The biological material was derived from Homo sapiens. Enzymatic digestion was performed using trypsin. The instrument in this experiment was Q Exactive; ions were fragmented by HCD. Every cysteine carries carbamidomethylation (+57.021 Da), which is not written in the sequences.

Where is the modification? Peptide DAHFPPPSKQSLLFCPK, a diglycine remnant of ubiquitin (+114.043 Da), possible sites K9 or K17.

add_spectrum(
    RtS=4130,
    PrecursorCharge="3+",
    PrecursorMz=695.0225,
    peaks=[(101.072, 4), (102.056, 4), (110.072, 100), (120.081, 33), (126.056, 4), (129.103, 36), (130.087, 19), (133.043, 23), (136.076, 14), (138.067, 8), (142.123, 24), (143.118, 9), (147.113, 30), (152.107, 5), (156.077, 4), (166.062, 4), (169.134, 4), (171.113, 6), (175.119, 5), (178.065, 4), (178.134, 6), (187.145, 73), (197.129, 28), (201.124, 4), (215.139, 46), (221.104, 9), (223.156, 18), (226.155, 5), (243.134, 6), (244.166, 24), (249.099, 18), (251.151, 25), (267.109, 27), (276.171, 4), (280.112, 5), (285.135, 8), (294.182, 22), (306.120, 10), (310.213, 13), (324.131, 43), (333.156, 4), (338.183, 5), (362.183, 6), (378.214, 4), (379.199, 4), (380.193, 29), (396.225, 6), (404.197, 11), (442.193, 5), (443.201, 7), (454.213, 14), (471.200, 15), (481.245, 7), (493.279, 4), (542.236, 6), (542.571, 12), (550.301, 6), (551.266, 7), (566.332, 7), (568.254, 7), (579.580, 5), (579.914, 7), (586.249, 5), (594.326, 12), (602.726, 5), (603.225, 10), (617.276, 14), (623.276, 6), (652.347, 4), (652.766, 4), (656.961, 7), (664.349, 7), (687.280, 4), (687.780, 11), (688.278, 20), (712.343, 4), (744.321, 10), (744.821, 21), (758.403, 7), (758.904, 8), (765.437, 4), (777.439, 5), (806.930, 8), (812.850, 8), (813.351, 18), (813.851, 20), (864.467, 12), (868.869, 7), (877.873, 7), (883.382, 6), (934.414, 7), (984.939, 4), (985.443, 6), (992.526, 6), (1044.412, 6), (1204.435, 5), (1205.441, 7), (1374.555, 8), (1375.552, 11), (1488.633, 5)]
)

For y1 at 147.113, y2 at 244.166 and y7 at 864.467, K9 gives a match and placement on K17 gives none. Site = K9; peptide = DAHFPPPSK(gg)QSLLFCPK.

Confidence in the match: 0.99
Fragment annotation: immonium H 110.072; b3 324.131; y1-H2O 129.103; immonium F 120.081; y1 147.113; y2 244.166; immonium C(cam) 133.043; y1-NH3 130.087; b4 471.200; y7 864.467; y3 404.197; b3-H2O 306.120; y12²⁺ isotope 758.904; y13²⁺ 806.930; b5 568.254; y12²⁺ 758.403; y5 664.349; y4 551.266; y8 992.526; y2-H2O 226.155; y6 777.439; immonium Q 101.072; y10-H2O²⁺ 652.347; b6²⁺ 333.156; internal-PPPS 379.199
Likely also present: ITLEHLGICCHEYCFK, charge 3, m/z 693.99; its peaks: b2 215.139; y2 294.182; y3 454.213; b5 594.326; y4 617.276; y6 883.382